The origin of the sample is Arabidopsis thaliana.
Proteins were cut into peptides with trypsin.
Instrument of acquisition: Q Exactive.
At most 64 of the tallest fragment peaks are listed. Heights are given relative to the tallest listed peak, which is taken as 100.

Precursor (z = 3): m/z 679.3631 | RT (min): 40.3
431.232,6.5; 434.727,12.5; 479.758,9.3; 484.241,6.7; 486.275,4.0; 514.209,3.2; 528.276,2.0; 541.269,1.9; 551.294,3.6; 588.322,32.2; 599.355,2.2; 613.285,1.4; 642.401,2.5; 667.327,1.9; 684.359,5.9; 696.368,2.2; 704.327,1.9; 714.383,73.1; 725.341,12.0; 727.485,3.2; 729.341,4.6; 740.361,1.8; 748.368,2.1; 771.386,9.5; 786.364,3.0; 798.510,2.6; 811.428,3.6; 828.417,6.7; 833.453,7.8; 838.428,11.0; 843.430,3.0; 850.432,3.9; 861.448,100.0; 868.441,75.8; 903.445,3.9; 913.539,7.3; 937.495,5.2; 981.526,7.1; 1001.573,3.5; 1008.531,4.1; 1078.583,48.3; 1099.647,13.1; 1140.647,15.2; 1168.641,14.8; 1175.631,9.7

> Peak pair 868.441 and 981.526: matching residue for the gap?
The observed gap, 113.085, agrees with the residue mass of leucine or isoleucine (L/I), 113.084.

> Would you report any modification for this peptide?
No reportable modification.

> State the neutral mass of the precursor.
2035.067 Da. Working: subtract the proton mass 1.00728 from the m/z, then multiply by 3.

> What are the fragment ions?
y4 at 484.241 | y6 at 684.359 | y7 at 771.386 | y8 at 868.441 | y8^2 at 434.727 | y9 at 981.526 | y10 at 1078.583 | y11 at 1175.631 | y11^2 at 588.322 | b4 at 486.275 | b5 at 599.355 | b6 at 714.383 | b7 at 861.448 | b7^2 at 431.232 | b8^2 at 479.758 | b9^2 at 528.276 | b10 at 1168.641 | y6-17 at 667.327 | y8-18 at 850.432 | b6-18 at 696.368 | b7-18 at 843.430 | b15-18^2 at 811.428 | a7 at 833.453 | a10 at 1140.647

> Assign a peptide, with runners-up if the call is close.
SRLEIDFPPLPSSISSYK
Reliability: secure

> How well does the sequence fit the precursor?
Calc. m/z 679.3615, error +2.4 ppm.

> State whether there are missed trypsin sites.
Cleavage did not occur after R2; the total is 1.

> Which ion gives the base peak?
m/z 861.448: b7, the first 7 residues (SRLEIDF), charge 1+.